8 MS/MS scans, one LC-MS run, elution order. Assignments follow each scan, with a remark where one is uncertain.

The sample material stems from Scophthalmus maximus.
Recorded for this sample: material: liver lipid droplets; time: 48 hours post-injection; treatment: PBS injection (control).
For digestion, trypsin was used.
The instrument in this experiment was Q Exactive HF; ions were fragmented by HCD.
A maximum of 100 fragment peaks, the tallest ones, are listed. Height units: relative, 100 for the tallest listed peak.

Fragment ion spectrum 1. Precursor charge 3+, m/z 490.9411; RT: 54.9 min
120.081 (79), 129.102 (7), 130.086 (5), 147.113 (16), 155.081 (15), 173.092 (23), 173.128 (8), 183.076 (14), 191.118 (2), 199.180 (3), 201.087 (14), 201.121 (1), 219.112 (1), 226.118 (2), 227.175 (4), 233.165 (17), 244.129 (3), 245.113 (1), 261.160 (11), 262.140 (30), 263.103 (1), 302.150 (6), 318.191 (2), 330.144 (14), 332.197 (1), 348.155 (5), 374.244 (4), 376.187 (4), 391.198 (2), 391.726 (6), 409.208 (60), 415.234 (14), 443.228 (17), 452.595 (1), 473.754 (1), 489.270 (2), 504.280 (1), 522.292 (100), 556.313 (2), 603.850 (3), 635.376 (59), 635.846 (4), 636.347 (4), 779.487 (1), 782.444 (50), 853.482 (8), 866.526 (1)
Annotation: no ion series assigned
Rank 1: unassigned
Precursor neutral mass: 1469.801 Da

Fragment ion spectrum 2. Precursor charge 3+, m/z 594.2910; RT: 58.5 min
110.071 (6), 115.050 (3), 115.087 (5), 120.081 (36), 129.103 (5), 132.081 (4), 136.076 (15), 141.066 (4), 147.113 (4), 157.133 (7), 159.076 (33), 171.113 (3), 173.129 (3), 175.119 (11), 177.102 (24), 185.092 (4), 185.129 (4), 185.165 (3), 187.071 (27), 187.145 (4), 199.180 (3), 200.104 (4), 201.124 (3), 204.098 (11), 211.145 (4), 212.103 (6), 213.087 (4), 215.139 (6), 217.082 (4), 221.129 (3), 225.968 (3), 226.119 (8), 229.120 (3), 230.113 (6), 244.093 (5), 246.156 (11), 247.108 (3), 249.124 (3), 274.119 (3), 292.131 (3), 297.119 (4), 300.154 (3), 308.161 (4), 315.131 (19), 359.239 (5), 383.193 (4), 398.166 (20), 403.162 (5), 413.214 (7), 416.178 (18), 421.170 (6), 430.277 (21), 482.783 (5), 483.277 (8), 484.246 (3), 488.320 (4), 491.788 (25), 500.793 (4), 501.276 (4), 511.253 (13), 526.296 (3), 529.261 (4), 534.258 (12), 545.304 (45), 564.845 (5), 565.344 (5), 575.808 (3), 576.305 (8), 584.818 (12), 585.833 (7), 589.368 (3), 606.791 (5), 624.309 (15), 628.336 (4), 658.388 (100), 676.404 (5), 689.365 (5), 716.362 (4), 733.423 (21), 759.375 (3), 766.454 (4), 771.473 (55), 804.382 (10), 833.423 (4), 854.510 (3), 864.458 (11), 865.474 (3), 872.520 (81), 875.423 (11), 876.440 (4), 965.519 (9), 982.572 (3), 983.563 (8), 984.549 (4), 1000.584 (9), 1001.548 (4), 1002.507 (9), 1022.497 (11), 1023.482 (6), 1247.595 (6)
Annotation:
- 110.071: Imm-H
- 120.081: Imm-F
- 129.103: y1-H2O
- 136.076: Imm-Y
- 147.113: y1
- 177.102: a1
- 274.119: b2-H2O
- 292.131: b2
- 403.162: b3-H2O
- 413.214: y3
- 421.170: b3
- 526.296: y4
- 534.258: b4
- 624.309: y10(2+)
- 689.365: y5
- 759.375: b6
- 804.382: y6
- 875.423: y7
- 1022.497: y8
- 1247.595: y10
Rank 1: [+57.0215]-FSELPQFADYLHEK
Conf.: more likely than not
Precursor neutral mass: 1779.851 Da

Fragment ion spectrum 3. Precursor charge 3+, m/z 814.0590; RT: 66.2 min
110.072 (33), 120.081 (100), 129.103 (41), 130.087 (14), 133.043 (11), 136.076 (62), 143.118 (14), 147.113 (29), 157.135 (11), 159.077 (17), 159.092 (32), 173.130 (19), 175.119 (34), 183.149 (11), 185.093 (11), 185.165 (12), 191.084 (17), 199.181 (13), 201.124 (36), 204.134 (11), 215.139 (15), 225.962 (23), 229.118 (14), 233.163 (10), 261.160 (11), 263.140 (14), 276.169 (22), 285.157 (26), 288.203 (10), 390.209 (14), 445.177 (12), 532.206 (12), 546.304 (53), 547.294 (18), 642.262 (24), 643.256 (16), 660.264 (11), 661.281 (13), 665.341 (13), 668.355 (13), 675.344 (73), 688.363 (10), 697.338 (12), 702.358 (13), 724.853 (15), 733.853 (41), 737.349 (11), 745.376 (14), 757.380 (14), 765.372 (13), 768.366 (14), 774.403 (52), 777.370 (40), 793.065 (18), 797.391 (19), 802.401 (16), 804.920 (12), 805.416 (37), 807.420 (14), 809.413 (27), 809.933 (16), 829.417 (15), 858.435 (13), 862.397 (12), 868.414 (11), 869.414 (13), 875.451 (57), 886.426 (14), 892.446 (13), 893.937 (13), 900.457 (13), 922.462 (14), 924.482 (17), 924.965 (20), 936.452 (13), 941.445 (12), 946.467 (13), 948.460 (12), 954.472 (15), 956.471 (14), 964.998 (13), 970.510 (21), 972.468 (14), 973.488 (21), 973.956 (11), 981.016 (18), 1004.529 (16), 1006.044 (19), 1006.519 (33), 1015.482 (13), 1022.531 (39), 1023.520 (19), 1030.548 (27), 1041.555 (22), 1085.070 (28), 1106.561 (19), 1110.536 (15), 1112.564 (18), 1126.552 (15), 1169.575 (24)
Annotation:
- 120.081: Imm-F
- 175.119: y1
- 276.169: y2
- 390.209: y3
- 445.177: internal-PAEM[+15.9949]
- 546.304: y5
- 642.262: b6-H2O
- 660.264: b6
- 675.344: y6
- 724.853: y13-H2O(2+)
- 733.853: y13(2+)
- 757.380: y7-NH3
- 768.366: y14-H2O(2+)
- 774.403: y7
- 777.370: y14(2+)
- 858.435: y8-NH3
- 868.414: b8-H2O
- 869.414: b8-NH3
- 875.451: y8
- 886.426: b8
- 1004.529: y9-H2O
- 1022.531: y9
- 1169.575: y10
Rank 1: EEMGNVLLSPAEM[+15.9949]FTVEGVNTR with an M+1 precursor
Conf.: almost certain
Formula: C103H167N27O37S2; Intensity explained: 34%; Backbone bonds with an ion: 12 of 21; Precursor neutral mass: 2439.155 Da (M+1 peak); Order taken from the database: E1-V6, P10-E12, G18-V19

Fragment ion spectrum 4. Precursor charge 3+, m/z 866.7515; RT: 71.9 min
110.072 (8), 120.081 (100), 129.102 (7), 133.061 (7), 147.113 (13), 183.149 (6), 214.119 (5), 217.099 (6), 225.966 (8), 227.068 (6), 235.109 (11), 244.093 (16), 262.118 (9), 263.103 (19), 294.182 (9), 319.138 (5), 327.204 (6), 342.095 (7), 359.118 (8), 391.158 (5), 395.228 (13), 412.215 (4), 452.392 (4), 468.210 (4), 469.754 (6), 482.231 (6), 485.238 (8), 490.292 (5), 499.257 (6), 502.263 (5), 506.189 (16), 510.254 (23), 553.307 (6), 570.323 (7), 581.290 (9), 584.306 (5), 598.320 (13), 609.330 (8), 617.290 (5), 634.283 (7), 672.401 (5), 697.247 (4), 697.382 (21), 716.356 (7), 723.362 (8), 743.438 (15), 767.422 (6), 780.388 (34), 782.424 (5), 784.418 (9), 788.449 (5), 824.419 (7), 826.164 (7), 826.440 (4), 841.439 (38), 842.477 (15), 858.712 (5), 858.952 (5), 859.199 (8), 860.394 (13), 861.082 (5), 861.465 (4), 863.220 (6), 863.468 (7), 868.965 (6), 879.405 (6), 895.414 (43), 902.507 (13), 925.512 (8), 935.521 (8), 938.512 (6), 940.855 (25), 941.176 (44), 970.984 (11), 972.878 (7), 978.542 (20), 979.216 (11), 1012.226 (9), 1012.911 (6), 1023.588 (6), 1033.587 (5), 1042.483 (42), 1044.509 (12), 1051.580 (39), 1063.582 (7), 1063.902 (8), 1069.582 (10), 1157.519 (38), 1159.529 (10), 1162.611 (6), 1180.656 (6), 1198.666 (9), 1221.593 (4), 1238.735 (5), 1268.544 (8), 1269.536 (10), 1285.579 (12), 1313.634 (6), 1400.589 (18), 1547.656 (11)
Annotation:
- 120.081: Imm-F
- 129.102: y1-H2O
- 147.113: y1
- 214.119: internal-VN
- 235.109: internal-FD-CO
- 244.093: internal-DQ
- 263.103: internal-FD
- 294.182: y2
- 359.118: internal-DQD
- 391.158: internal-FDQ
- 395.228: y3
- 482.231: b5-NH3
- 499.257: b5
- 506.189: internal-FDQD
- 510.254: y4
- 570.323: a6
- 581.290: b6-NH3
- 598.320: b6
- 609.330: y5
- 634.283: y11-H2O(2+)
- 697.382: b7
- 723.362: y6
- 780.388: y7
- 784.418: b8
- 824.419: b9-NH3
- 841.439: b9
- 861.082: prec-NH3(3+)
- 879.405: y15(2+)
- 895.414: y8
- 1023.588: a11
- 1033.587: b11-H2O
- 1042.483: y9
- 1051.580: b11
- 1157.519: y10
- 1180.656: b12-H2O
- 1198.666: b12
- 1268.544: y11-NH3
- 1285.579: y11
- 1400.589: y12
- 1547.656: y13
Rank 1: LN[+0.9840]GVNVVSGPIFDQDFDGNVDTFK
Conf.: highly likely
Formula: C116H172N28O40; Intensity explained: 57%; Backbone bonds with an ion: 18 of 23; Precursor neutral mass: 2597.233 Da; Order taken from the database: L1-N5, P10-I11

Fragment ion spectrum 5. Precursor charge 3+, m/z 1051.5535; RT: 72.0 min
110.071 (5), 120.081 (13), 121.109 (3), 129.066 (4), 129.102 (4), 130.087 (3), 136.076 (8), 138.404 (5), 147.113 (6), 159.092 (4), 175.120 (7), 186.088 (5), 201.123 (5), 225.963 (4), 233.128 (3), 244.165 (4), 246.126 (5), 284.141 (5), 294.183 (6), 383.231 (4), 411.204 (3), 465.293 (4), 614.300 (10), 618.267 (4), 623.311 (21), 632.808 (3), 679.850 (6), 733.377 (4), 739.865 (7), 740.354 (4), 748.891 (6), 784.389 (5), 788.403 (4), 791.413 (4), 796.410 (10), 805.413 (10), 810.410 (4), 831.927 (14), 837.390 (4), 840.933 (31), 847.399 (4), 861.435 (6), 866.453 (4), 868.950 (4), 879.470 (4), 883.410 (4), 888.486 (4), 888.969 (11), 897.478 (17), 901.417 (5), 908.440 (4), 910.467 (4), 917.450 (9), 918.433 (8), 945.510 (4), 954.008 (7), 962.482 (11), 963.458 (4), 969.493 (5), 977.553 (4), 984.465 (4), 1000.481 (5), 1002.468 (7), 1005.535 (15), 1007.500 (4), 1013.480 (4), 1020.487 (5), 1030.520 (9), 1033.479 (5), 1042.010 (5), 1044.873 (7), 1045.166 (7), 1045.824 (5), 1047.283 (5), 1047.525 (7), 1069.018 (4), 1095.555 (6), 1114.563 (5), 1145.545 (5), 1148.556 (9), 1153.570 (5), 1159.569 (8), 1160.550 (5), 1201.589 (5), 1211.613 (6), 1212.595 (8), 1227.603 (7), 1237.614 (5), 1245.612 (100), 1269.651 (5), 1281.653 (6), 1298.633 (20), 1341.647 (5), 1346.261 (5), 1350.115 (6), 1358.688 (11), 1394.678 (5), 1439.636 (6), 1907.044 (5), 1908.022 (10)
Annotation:
- 129.102: y1-H2O
- 130.087: y1-NH3
- 147.113: y1
- 159.092: Imm-W
- 186.088: b2
- 201.123: internal-SL
- 244.165: y2
- 284.141: internal-PW
- 383.231: internal-PTLA
- 614.300: y12-H2O(2+)
- 623.311: y12(2+)
- 679.850: y13(2+)
- 739.865: b15-H2O(2+)
- 740.354: b15-NH3(2+)
- 796.410: b16-H2O(2+)
- 805.413: b16(2+)
- 831.927: b17-H2O(2+)
- 840.933: b17(2+)
- 861.435: y9
- 888.969: b18-NH3(2+)
- 897.478: b18(2+)
- 945.510: b19-NH3(2+)
- 954.008: b19(2+)
- 962.482: y10
- 1148.556: y11
- 1211.613: b12
- 1227.603: y12-H2O
- 1245.612: y12
- 1298.633: b13
- 1358.688: y13
- 1907.044: b19
Rank 1: GQIGTGRPEDSLSPTLALLPWTADSATATPK with an M+1 precursor
Conf.: highly likely
Formula: C138H223N37O47; Intensity explained: 49%; Backbone bonds with an ion: 12 of 30; Precursor neutral mass: 3151.639 Da (M+1 peak); Order taken from the database: G1-Q2, I3-L12, P14-L16, A23-T29

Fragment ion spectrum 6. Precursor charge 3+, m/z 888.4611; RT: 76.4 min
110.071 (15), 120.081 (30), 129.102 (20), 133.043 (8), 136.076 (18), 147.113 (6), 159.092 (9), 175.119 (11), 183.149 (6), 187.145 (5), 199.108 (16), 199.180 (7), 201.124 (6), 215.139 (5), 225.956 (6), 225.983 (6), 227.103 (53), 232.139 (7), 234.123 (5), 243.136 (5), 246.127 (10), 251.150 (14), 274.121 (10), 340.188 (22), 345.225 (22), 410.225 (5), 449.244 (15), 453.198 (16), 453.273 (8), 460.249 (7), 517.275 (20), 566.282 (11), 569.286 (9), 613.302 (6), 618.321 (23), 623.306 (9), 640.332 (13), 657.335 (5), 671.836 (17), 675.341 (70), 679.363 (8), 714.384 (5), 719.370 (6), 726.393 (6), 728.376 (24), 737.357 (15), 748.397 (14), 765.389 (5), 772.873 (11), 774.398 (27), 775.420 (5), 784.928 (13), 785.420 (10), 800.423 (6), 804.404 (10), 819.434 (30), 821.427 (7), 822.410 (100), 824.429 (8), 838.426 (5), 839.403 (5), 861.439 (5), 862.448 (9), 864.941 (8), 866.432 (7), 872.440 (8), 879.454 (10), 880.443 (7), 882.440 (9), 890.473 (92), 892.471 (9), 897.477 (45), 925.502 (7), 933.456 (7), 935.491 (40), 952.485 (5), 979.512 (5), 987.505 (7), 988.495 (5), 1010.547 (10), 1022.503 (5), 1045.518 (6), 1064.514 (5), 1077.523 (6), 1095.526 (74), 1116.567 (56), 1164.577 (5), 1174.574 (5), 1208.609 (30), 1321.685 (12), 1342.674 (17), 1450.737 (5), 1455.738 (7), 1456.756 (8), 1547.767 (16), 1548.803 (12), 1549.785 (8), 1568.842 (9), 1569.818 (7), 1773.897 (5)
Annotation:
- 110.071: Imm-H
- 120.081: Imm-F
- 133.043: Imm-C(cam)
- 175.119: y1
- 199.108: internal-PE-CO
- 215.139: internal-EL-CO
- 227.103: internal-PE
- 232.139: y2
- 243.136: internal-EL
- 246.127: internal-LC[+57.0215]-CO
- 251.150: b2
- 274.121: internal-LC[+57.0215]
- 340.188: internal-PEL
- 345.225: y3
- 410.225: b8(2+)
- 453.198: internal-PEPE
- 453.273: internal-PELL
- 460.249: y4
- 517.275: y5
- 566.282: internal-PEPEL
- 613.302: internal-PELLC[+57.0215]
- 618.321: y6
- 657.335: y7-H2O
- 671.836: b13(2+)
- 675.341: y7
- 679.363: internal-PEPELL
- 719.370: b14-H2O(2+)
- 728.376: b14(2+)
- 748.397: b7
- 765.389: y14-H2O(2+)
- 774.398: y14(2+)
- 784.928: b15(2+)
- 804.404: y8-H2O
- 819.434: b8
- 822.410: y8
- 864.941: b16(2+)
- 882.440: prec-H2O(3+)
- 890.473: b9
- 935.491: y9
- 1077.523: y10-H2O
- 1095.526: y10
- 1116.567: b11
- 1208.609: y11
- 1321.685: y12
- 1342.674: b13
- 1450.737: y13
- 1455.738: b14
- 1547.767: y14
- 1568.842: b15
- 1773.897: y16
Rank 1: LHPLDTAAAPEPELLC[+57.0215]IFGTGDLGR
Conf.: highly likely
Formula: C118H187N31O37S; Intensity explained: 71%; Backbone bonds with an ion: 18 of 24; Precursor neutral mass: 2662.361 Da; Order taken from the database: L1-H2, P3-A7, P10-E11

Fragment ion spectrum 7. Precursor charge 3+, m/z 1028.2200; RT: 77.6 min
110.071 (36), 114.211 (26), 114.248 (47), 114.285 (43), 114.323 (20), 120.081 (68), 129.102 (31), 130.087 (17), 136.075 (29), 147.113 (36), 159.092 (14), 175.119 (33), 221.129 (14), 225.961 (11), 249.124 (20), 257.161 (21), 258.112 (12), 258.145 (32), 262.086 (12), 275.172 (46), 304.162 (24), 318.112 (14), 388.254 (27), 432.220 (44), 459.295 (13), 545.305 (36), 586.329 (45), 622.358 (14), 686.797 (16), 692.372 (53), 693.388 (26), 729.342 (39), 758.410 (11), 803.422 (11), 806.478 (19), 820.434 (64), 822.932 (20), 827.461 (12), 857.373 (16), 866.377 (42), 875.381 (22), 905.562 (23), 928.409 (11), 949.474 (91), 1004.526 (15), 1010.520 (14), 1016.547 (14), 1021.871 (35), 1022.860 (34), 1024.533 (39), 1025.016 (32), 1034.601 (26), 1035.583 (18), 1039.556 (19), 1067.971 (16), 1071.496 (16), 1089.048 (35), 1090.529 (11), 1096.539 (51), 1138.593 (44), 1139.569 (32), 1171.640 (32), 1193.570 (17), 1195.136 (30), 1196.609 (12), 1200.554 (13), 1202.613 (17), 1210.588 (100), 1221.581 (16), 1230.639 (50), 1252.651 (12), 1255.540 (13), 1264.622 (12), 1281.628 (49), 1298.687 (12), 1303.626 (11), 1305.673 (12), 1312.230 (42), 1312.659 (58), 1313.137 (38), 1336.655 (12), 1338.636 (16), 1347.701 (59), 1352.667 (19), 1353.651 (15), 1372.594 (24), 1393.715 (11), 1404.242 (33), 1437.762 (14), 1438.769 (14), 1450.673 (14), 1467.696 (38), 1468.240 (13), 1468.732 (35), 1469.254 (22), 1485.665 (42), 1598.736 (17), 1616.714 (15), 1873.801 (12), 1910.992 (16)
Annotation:
- 110.071: Imm-H
- 120.081: Imm-F
- 129.102: y1-H2O
- 130.087: y1-NH3
- 136.075: Imm-Y
- 147.113: y1
- 257.161: y2-H2O
- 258.145: y2-NH3
- 275.172: y2
- 388.254: y3
- 459.295: y4
- 586.329: y10(2+)
- 622.358: y5
- 693.388: y6
- 758.410: y14(2+)
- 806.478: y7
- 822.932: y15(2+)
- 905.562: y8
- 1021.871: prec-H2O(3+)
- 1024.533: b19(2+)
- 1034.601: y9
- 1039.556: b9
- 1089.048: b20(2+)
- 1138.593: b21(2+)
- 1171.640: y10
- 1195.136: b22(2+)
- 1230.639: b23(2+)
- 1347.701: b25(2+)
- 1404.242: b26(2+)
- 1437.762: b13
- 1438.769: b13 13C
- 1468.240: b27(2+)
- 1468.732: b27(2+) 13C
- 1910.992: b18
Rank 1: APELLFRPDLIGDESSGIHEVLAYAIQK with an M+1 precursor
Conf.: highly likely
Formula: C140H221N35O43; Intensity explained: 37%; Backbone bonds with an ion: 13 of 27; Precursor neutral mass: 3081.638 Da (M+1 peak); Order taken from the database: A1-D9, L10-D13, S15-I18

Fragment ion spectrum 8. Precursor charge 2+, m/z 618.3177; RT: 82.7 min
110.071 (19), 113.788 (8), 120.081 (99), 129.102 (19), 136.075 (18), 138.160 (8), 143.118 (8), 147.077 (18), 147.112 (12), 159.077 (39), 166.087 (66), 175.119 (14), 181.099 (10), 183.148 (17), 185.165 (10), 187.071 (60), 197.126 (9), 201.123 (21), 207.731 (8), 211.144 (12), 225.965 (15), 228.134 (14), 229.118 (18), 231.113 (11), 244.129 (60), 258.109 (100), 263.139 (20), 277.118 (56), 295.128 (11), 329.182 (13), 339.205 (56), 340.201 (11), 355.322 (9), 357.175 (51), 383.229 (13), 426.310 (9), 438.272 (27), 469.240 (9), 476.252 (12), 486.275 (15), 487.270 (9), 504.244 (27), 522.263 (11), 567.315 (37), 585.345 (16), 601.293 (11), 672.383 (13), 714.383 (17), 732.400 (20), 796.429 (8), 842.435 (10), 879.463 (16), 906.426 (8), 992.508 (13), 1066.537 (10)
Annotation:
- 120.081: Imm-F
- 159.077: a2
- 166.087: y1
- 183.148: internal-PI-CO
- 187.071: b2
- 201.123: internal-VE-CO
- 211.144: internal-PI
- 228.134: internal-QV
- 229.118: internal-VE
- 258.109: b3
- 277.118: y2-H2O
- 295.128: y2
- 329.182: a4
- 339.205: internal-PIQ
- 357.175: b4
- 438.272: internal-PIQV
- 476.252: a5
- 486.275: internal-FPIQ
- 504.244: b5
- 522.263: y4
- 567.315: internal-PIQVE
- 601.293: b6
- 714.383: b7
- 732.400: y6
- 842.435: b8
- 879.463: y7
Rank 1: DAAVFPIQVEF
Conf.: almost certain
Formula: C59H86N12O17; Intensity explained: 68%; Backbone bonds with an ion: 9 of 10; Precursor neutral mass: 1234.621 Da; Order taken from the database: D1-A2